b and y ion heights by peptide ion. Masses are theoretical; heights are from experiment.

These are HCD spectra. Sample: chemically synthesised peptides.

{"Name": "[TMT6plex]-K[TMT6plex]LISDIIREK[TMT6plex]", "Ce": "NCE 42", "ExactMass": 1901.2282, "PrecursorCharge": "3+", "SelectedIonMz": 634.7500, "mz_array": [294.218, 331.213, 350.760, 376.276, 387.755, 407.302, 444.297, 450.818, 505.318, 508.331, 564.873, 587.428, 621.415, 658.411, 699.466, 700.512, 763.987, 813.596, 887.588, 900.628, 1015.655, 1089.646, 1128.739, 1202.731, 1315.815], "intensity_array": [12, 4, 17, 73, 5, 17, 100, 5, 31, 80, 19, 20, 10, 8, 9, 7, 3, 5, 18, 6, 38, 9, 4, 6, 9], "ann": ["b1++", "y3++", "b2++", "y1", "y4++", "b3++", "y5++", "b4++", "y2", "b5++", "b6++", "b1", "b7++", "y9++", "b8++", "b2", "b9++", "b3", "y5", "b4", "b5", "y7", "b6", "y8", "y9"]}

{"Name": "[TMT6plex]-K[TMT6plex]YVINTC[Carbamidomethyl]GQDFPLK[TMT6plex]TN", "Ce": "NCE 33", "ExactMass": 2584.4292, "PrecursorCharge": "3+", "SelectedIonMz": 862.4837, "mz_array": [133.061, 234.108, 294.218, 375.749, 401.255, 425.284, 474.789, 481.826, 538.847, 587.428, 589.371, 591.366, 669.386, 697.897, 704.450, 750.491, 761.926, 801.503, 819.440, 849.560, 892.974, 941.500, 948.572, 962.644, 998.042, 1063.599, 1076.687, 1177.734, 1191.657, 1248.679, 1337.765, 1394.787, 1408.709, 1509.757, 1637.872], "intensity_array": [3, 4, 4, 17, 23, 44, 5, 34, 46, 12, 28, 23, 19, 19, 10, 9, 23, 93, 100, 17, 19, 2, 26, 13, 2, 13, 11, 6, 2, 8, 3, 2, 3, 2, 3], "ann": ["y1", "y2", "b1++", "b2++", "y5++", "b3++", "y6++", "b4++", "b5++", "b1", "b6++", "y3", "b7++", "b8++", "y4", "b2", "b9++", "y5", "b10++", "b3", "b11++", "b12++", "y6", "b4", "b13++", "y7", "b5", "b6", "y8", "y9", "b7", "b8", "y10", "y11", "b10"]}

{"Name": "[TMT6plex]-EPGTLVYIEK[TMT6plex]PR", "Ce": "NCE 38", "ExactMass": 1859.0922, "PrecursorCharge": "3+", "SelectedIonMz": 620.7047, "mz_array": [175.119, 272.172, 315.218, 359.213, 379.740, 436.282, 456.266, 513.287, 517.813, 567.348, 614.335, 623.890, 629.430, 674.414, 702.924, 727.419, 751.451, 758.472, 794.971, 826.487, 843.498, 871.556, 989.551, 1034.620, 1102.635, 1133.688, 1231.677, 1246.772, 1404.841], "intensity_array": [18, 30, 40, 100, 5, 8, 2, 7, 19, 10, 40, 5, 12, 4, 4, 38, 75, 15, 9, 21, 4, 14, 7, 24, 1, 8, 3, 2, 1], "ann": ["y1", "y2", "y3++", "b1", "y4++", "y5++", "b2", "b3", "y6++", "y7++", "b4", "y8++", "y3", "y9++", "y10++", "b5", "y11++", "y4", "b10++", "b6", "b11++", "y5", "b7", "y6", "b8", "y7", "b9", "y8", "y10"]}

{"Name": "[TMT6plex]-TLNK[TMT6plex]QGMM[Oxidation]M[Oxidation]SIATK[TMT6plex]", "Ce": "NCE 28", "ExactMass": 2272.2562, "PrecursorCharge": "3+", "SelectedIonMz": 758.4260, "mz_array": [331.218, 376.276, 444.302, 458.305, 477.323, 522.334, 548.361, 550.845, 558.345, 616.365, 661.445, 689.883, 748.477, 763.401, 806.917, 863.459, 895.512, 898.977, 915.488], "intensity_array": [21, 45, 20, 17, 46, 32, 100, 26, 11, 51, 36, 32, 39, 18, 21, 20, 10, 16, 12], "ann": ["b1", "y1", "b2", "b4++", "y2", "b5++", "y3", "b6++", "b3", "b7++", "y4", "b8++", "y5", "b9++", "b10++", "b11++", "y6", "b12++", "y12++"]}

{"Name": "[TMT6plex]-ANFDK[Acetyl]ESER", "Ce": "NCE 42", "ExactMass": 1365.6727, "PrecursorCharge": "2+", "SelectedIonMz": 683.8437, "mz_array": [175.119, 301.207, 304.162, 391.194, 415.250, 424.229, 520.236, 562.319, 677.346, 690.342, 805.369, 847.451, 952.437, 976.494, 1063.526, 1066.480], "intensity_array": [78, 28, 8, 38, 27, 4, 9, 12, 84, 100, 11, 23, 10, 19, 4, 14], "ann": ["y1", "b1", "y2", "y3", "b2", "b5++", "y4", "b3", "b4", "y5", "y6", "b5", "y7", "b6", "b7", "y8"]}

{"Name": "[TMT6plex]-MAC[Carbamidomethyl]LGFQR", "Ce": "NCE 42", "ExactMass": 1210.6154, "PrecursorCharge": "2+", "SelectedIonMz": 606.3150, "mz_array": [175.119, 303.178, 361.211, 432.248, 507.267, 592.278, 620.352, 705.363, 762.384, 780.382, 851.419, 909.452], "intensity_array": [100, 11, 47, 39, 13, 76, 10, 21, 62, 8, 19, 8], "ann": ["y1", "y2", "b1", "b2", "y4", "b3", "y5", "b4", "b5", "y6", "y7", "b6"]}

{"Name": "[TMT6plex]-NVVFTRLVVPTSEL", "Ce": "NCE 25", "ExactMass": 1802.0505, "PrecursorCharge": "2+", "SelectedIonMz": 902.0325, "mz_array": [546.277, 629.398, 836.485, 1257.788], "intensity_array": [100, 25, 50, 50], "ann": ["y5", "b9++", "b13++", "b9"]}

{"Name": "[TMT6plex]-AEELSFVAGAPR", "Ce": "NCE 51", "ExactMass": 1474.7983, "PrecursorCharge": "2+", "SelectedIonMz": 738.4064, "mz_array": [175.119, 272.172, 301.207, 343.209, 400.230, 430.250, 471.267, 559.292, 570.336, 672.377, 717.404, 759.409, 804.436, 906.477, 917.520, 1005.545], "intensity_array": [42, 29, 43, 5, 8, 60, 6, 100, 3, 43, 2, 51, 2, 9, 2, 1], "ann": ["y1", "y2", "b1", "y3", "y4", "b2", "y5", "b3", "y6", "b4", "y7", "b5", "y8", "b6", "y9", "b7"]}

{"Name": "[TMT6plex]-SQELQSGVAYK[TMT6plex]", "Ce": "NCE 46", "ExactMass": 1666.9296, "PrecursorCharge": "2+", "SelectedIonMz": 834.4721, "mz_array": [317.202, 376.276, 427.253, 445.261, 539.339, 574.303, 610.376, 687.387, 709.445, 766.466, 815.446, 853.498, 902.478, 959.500, 1058.568], "intensity_array": [61, 40, 11, 60, 22, 100, 16, 28, 3, 4, 18, 4, 8, 12, 2], "ann": ["b1", "y1", "y6++", "b2", "y2", "b3", "y3", "b4", "y4", "y5", "b5", "y6", "b6", "b7", "b8"]}

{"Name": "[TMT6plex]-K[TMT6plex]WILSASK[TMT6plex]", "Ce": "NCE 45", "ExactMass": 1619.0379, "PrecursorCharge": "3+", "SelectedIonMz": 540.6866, "mz_array": [294.218, 376.276, 387.257, 443.799, 463.308, 500.341, 534.345, 543.857, 579.376, 587.428, 621.377, 734.461, 773.507, 847.545, 886.591, 999.676, 1033.624], "intensity_array": [96, 80, 100, 64, 53, 28, 40, 23, 3, 46, 83, 60, 20, 18, 10, 7, 15], "ann": ["b1++", "y1", "b2++", "b3++", "y2", "b4++", "y3", "b5++", "b6++", "b1", "y4", "y5", "b2", "y6", "b3", "b4", "y7"]}

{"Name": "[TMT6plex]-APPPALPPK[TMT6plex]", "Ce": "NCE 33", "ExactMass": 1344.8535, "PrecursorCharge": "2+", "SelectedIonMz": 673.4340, "mz_array": [301.207, 376.276, 398.260, 426.281, 473.328, 474.808, 523.334, 570.381, 663.403, 683.465, 754.502, 776.487, 851.555, 948.608, 1045.661], "intensity_array": [51, 11, 10, 4, 6, 33, 100, 63, 5, 5, 1, 12, 9, 7, 17], "ann": ["b1", "y1", "b2", "y6++", "y2", "y7++", "y8++", "y3", "b5", "y4", "y5", "b6", "y6", "y7", "y8"]}

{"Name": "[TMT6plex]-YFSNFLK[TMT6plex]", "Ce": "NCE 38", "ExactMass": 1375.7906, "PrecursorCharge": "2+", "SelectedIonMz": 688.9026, "mz_array": [376.276, 393.234, 489.360, 540.302, 627.334, 636.428, 741.377, 750.471, 837.503, 888.445, 984.572, 1001.529], "intensity_array": [100, 97, 42, 39, 24, 27, 38, 18, 27, 30, 28, 13], "ann": ["y1", "b1", "y2", "b2", "b3", "y3", "b4", "y4", "y5", "b5", "y6", "b6"]}

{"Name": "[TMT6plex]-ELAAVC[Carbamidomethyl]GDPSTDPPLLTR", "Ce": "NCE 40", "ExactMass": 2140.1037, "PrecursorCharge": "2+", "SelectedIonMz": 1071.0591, "mz_array": [175.119, 276.167, 359.213, 389.251, 472.297, 543.334, 599.388, 614.371, 696.440, 713.440, 873.470, 930.492, 1045.519, 1096.600, 1445.678], "intensity_array": [6, 2, 21, 1, 17, 25, 3, 25, 100, 8, 2, 1, 11, 6, 2], "ann": ["y1", "y2", "b1", "y3", "b2", "b3", "y5", "b4", "y6", "b5", "b6", "b7", "b8", "y10", "b12"]}